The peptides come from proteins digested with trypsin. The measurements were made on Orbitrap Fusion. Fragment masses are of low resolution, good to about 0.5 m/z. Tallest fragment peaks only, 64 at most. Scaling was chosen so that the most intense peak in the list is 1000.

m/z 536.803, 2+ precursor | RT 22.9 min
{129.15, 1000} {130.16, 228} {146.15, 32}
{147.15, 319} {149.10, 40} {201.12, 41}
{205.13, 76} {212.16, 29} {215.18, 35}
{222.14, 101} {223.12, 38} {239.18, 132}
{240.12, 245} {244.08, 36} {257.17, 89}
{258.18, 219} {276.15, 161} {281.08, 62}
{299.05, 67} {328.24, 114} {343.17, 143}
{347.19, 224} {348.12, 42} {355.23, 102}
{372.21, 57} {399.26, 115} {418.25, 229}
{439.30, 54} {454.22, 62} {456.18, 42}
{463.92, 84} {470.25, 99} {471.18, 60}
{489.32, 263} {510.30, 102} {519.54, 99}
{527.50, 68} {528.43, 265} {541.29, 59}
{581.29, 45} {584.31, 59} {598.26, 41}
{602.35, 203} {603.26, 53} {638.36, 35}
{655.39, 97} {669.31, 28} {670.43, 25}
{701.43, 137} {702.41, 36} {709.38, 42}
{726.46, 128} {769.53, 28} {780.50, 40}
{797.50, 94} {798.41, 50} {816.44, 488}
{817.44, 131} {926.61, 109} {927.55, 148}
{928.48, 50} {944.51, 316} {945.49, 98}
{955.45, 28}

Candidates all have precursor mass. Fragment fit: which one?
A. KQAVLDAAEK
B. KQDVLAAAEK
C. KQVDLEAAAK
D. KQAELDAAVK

KQDVLAAAEK, option B. Ion matches (b and y): 14 for A, 20 for B, 10 for C and 8 for D.

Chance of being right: 0.99
Fragment assignments: 129.15 is y1-H2O, 147.15 is y1, 239.18 is b2-H2O, 240.12 is b2-NH3, 257.17 is b2, 258.18 is y2-H2O, 276.15 is y2, 328.24 is b6(2+), 347.19 is y3, 355.23 is b3-NH3, 372.21 is b3, 399.26 is b8(2+), 418.25 is y4, 454.22 is b4-NH3, 463.92 is b9(2+) or y9-H2O(2+), 489.32 is y5, 602.35 is y6, 603.26 is y6 13C, 638.36 is b6-NH3, 655.39 is b6, 701.43 is y7, 702.41 is y7 13C, 709.38 is b7-NH3, 726.46 is b7, 769.53 is a8, 780.50 is b8-NH3, 797.50 is b8, 816.44 is y8, 817.44 is y8 13C, 927.55 is y9-NH3, 928.48 is y9-NH3 13C, 944.51 is y9, 945.49 is y9 13C